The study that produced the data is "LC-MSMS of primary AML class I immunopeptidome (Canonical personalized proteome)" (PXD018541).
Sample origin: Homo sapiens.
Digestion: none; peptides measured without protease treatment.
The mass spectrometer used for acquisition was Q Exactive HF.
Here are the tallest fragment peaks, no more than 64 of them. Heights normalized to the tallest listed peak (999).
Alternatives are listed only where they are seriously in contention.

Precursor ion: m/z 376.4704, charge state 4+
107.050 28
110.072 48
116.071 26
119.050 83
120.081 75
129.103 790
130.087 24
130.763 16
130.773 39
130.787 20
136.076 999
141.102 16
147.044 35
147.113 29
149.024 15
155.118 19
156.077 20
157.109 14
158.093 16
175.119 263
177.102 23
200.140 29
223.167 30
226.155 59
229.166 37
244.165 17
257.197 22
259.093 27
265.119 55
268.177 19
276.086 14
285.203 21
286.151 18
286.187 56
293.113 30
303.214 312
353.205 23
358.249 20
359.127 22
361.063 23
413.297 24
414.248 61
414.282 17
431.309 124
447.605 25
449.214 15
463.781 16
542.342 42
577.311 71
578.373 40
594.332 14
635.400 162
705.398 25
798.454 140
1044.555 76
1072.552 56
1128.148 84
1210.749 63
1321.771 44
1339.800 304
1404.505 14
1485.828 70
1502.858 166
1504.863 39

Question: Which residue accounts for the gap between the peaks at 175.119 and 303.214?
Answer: It works out to 128.095, which fits lysine (K) (residue mass 128.095).

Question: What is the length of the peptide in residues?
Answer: 11 amino acid residues.

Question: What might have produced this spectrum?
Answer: YERKKYGFKKR
Probability: 0.99

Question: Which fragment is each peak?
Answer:
120.081  immonium F
136.076  immonium Y
157.109  y1-H2O
158.093  y1-NH3
175.119  y1
257.197  int. KK
265.119  a2
285.203  y2-H2O
286.151  int. ER
286.187  y2-NH3
293.113  b2
303.214  y2
353.205  b5++
413.297  y3-H2O
414.248  int. ERK
414.282  y3-NH3
431.309  y3
449.214  b3
463.781  y7++
542.342  int. ERKK
577.311  b4
578.373  y4
635.400  y5
705.398  b5
798.454  y6
1044.555  a8
1072.552  b8
1210.749  y9
1321.771  y10-H2O
1339.800  y10
1502.858  parent

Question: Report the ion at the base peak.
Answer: The identity of the m/z 136.076 peak is immonium Y: the immonium ion of tyrosine.

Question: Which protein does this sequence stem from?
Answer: PHD finger-like domain-containing protein 5A (PHF5A, Q7RTV0), residues 100 to 110.

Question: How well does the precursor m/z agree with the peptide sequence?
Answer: m/z calculated: 376.4702. Resulting error: +0.5 ppm.